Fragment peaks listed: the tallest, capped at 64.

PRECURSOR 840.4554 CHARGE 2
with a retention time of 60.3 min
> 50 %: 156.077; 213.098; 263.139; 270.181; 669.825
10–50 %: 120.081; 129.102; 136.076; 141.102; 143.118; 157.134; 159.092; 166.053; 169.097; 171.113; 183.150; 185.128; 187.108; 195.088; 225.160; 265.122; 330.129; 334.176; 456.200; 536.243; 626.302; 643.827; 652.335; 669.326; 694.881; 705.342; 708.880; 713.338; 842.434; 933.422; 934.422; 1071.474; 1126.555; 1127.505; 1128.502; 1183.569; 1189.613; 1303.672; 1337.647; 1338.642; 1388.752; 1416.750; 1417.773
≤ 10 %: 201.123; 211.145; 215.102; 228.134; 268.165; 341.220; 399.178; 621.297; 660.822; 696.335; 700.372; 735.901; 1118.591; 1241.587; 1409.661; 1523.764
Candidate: LASNYKVDVDKLAPF
Confidence in the match: weak, 60%
Observed mass: 1678.896 Da
Fragment annotation: 263.139: y2 | 136.076: imm. Y | 1417.773: b13 | 334.176: y3 | 120.081: imm. F | 157.134: a2 | 185.128: b2 | 700.372: b13-H2O(2+)
Probably mixed in: GLVAPLGHGYSGLGWGH/2 at m/z 839.43, with 156.077: y1 | 171.113: b2 | 213.098: y2 | 270.181: b3 | 341.220: b4 | 399.178: y3 | 456.200: y4 | 626.302: y6 | 713.338: y7 | 933.422: y9 | 1127.505: y11 | 1337.647: y13

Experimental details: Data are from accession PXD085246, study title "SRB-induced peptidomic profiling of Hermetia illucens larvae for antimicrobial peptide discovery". Derived from Hermetia illucens. Conditions of this sample: material: whole larvae; time: fifth-instar larvae, 24 h after challenge; treatment: untreated control; extract: 8 M urea lysate, ultrafiltration filtrate (peptides). The spectra come from peptides that were not subjected to protease digestion. Mass spectrometer: Q Exactive HF-X. Fragmentation method: HCD.